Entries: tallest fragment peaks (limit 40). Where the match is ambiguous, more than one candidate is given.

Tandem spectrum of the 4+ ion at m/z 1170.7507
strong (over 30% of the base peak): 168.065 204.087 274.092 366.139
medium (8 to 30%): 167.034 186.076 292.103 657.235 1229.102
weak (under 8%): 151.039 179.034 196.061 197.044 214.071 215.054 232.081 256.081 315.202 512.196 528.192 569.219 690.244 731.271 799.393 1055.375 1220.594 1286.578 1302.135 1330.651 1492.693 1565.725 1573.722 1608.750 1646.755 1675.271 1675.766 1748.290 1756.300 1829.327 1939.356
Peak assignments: no ion series assigned
Top hit: unassigned

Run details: Recorded for this sample: material: plasma. Digestion of the proteins employed trypsin. For these spectra the fragmentation method was HCD.